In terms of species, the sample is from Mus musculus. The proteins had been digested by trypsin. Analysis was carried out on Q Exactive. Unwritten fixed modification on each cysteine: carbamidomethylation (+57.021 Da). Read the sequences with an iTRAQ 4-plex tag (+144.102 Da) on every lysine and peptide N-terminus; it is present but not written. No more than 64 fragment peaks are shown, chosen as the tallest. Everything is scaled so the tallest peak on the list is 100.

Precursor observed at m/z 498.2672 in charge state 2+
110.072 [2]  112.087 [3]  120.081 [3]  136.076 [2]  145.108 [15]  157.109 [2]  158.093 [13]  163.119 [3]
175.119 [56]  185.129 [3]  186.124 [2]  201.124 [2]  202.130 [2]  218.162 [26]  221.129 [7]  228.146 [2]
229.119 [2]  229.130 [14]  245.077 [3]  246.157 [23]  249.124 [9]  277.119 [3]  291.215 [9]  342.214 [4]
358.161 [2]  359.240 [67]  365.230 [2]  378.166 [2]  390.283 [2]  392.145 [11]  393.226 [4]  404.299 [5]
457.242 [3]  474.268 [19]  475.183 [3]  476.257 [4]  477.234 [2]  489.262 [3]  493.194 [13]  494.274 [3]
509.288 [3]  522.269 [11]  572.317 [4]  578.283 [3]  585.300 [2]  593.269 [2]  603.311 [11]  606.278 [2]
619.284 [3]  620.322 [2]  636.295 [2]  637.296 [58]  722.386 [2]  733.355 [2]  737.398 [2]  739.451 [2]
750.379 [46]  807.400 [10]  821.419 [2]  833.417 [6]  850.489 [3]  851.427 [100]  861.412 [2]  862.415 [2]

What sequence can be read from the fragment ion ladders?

The precursor ion at m/z 498.2672 carries charge 2+, so its neutral mass is 994.520 Da.

y series, read from the C-terminus, beginning at water plus a proton (19.018):
y1 175.119: +156.101 = R
y3 359.240: +184.121 = a gap that may be A + L/I (this step gives no order)
y4 474.268: +115.028 = D
y5 603.311: +129.043 = E
Last y ion to MH+: 392.22 = a gap that may be F + T, after taking off the terminal +144.10 (this step gives no order)

Stepping through the b ions from the N-terminus, beginning from a proton (1.007):
b1 246.157: +245.150 = T with the terminal +144.10
b2 393.226: +147.069 = F
b3 522.269: +129.043 = E
b4 637.296: +115.027 = D
b5 750.379: +113.083 = L/I
b6 821.419: +71.040 = A
Gap between the last b ion and the whole peptide (MH+, less water): 156.10 = R

It matches TFEDIAR, which is 994.521 Da by calculation. The masses do not tell L from I, so that choice is not read from the ladders.

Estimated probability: 99%
Annotated peaks: {"immonium R-NH3": 112.087, "immonium F": 120.081, "intact tag": 145.108, "y1-H2O": 157.109, "y1-NH3": 158.093, "y1": 175.119, "internal IA": 185.129, "internal DI-CO": 201.124, "a1": 218.162, "y2-H2O": 228.146, "internal DI": 229.119, "y2-NH3": 229.130, "internal ED": 245.077, "b1": 246.157, "internal FE-CO": 249.124, "internal FE": 277.119, "y3-NH3": 342.214, "internal EDI": 358.161, "y3": 359.240, "a2": 365.230, "internal FED": 392.145, "b2": 393.226, "y4-NH3": 457.242, "y4": 474.268, "precursor-H2O^2+": 489.262, "a3": 494.274, "b3": 522.269, "y5-H2O": 585.300, "y5": 603.311, "b4-H2O": 619.284, "b4": 637.296, "a5": 722.386, "y6-NH3": 733.355, "b5": 750.379, "b6": 821.419}